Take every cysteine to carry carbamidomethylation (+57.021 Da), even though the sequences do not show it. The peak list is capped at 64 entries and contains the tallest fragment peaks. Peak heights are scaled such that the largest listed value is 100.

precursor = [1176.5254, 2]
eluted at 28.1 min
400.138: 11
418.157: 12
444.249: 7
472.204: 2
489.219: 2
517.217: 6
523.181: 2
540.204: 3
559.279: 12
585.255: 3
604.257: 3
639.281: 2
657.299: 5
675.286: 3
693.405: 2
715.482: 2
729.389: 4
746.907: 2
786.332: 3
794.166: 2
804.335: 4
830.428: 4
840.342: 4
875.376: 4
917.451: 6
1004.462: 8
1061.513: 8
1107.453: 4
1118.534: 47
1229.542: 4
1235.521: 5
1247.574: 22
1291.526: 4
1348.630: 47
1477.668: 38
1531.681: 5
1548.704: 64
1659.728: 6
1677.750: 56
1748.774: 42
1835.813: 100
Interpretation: NSSEVSAEAETEGGSSTAVDEAPK [99%]
Modified residues: none
Elemental formula: C93H150N26O45
Theoretical neutral mass: 2351.0248 Da
Matched intensity: 89%
Bond coverage: 15 of 23
Measured neutral mass: 2351.036 Da
Order not fixed by the main ion series: N1-E4, G14-S15, A18-V19, E21-K24
Peak labels:
400.138: 11 [unassigned]
418.157: 12 [b4]
444.249: 7 [y4]
472.204: 2 [unassigned]
489.219: 2 [unassigned]
517.217: 6 [b5]
523.181: 2 [unassigned]
540.204: 3 [unassigned]
559.279: 12 [y5]
585.255: 3 [unassigned]
604.257: 3 [b6]
639.281: 2 [unassigned]
657.299: 5 [unassigned]
675.286: 3 [b7]
693.405: 2 [unassigned]
715.482: 2 [unassigned]
729.389: 4 [y7]
746.907: 2 [unassigned]
786.332: 3 [b8-H2O]
794.166: 2 [unassigned]
804.335: 4 [b8]
830.428: 4 [y8]
840.342: 4 [unassigned]
875.376: 4 [b9]
917.451: 6 [y9]
1004.462: 8 [unassigned]
1061.513: 8 [y11]
1107.453: 4 [unassigned]
1118.534: 47 [y12]
1229.542: 4 [unassigned]
1235.521: 5 [unassigned]
1247.574: 22 [y13]
1291.526: 4 [b13]
1348.630: 47 [y14]
1477.668: 38 [y15]
1531.681: 5 [y16-NH3]
1548.704: 64 [y16]
1659.728: 6 [y17-H2O]
1677.750: 56 [y17]
1748.774: 42 [y18]
1835.813: 100 [y19]

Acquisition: Sampled organism(s): Arabidopsis thaliana. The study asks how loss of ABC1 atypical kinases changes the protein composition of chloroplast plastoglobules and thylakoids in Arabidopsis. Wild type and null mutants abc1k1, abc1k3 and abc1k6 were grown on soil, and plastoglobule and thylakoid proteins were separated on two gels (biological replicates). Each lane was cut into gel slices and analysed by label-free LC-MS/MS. The sample: strain: Col-0; time: 2.5 weeks growth; medium: soil, 16 hour photoperiod. The peptides come from proteins digested with trypsin. For these measurements the instrument was Q Exactive.